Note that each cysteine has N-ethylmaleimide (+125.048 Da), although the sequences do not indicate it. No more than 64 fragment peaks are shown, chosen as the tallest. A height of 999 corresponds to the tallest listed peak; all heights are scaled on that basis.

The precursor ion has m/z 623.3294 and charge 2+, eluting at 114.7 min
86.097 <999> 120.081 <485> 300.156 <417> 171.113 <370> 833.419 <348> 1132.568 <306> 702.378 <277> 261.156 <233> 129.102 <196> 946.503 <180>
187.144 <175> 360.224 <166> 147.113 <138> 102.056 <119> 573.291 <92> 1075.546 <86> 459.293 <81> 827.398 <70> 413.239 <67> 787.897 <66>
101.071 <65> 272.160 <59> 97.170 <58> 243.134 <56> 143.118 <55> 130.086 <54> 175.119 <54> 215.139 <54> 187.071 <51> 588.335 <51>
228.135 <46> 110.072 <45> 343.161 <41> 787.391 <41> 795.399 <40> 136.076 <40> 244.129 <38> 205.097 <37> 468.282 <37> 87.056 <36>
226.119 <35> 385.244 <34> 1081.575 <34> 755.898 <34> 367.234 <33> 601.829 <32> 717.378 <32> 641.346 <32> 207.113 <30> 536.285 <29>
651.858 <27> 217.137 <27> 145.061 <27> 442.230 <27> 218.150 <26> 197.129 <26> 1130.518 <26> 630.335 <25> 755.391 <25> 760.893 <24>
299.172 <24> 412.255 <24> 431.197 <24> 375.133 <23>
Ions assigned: 147.113 y1 +K, 261.156 y2 +N, 360.224 y3 +V, 459.293 y4 +V, 588.335 y5 +E, 702.378 y6 +N, 833.419 y7 +M, 946.503 y8 +L, 1075.546 y9 +E, 1132.568 y10 +G, 171.113 b2 +IG, 300.156 b3 +E, 413.239 b4 +L, 129.102 y1-H2O, 130.086 y1-NH3, 244.129 y2-NH3, 143.118 a2, 272.160 a3, 385.244 a4, 187.071 GE internal, 215.139 EL-CO internal, 243.134 EL internal, 343.161 NEV internal, 375.133 MNE internal, 431.197 GELM internal, 442.230 NEVV internal, 86.097 immonium L/I, 87.056 immonium N, 102.056 immonium E
Suggested sequence: IGELMNEVVNK
Probability: 99%
Mods: none | Monoisotopic mass: 1244.6435 Da | Mass error: +0.6 ppm | Bond coverage: 10 of 10 | Protein: Tripeptidyl-peptidase 2 (TppII, Q9V6K1) | Location: 440-450 | Species: Drosophila melanogaster | Measured neutral mass: 1244.644 Da

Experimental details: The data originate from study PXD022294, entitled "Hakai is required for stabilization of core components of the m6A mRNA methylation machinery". Sample origin: Drosophila melanogaster. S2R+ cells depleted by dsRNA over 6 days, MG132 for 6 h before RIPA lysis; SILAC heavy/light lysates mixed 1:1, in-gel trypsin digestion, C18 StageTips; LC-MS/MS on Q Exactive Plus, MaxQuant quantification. Sample details: strain: S2R+; material: cells; genotype: control knockdown (lacZ dsRNA). Digestion protease: trypsin. Fragmentation was carried out by HCD, with Q Exactive Plus as the instrument.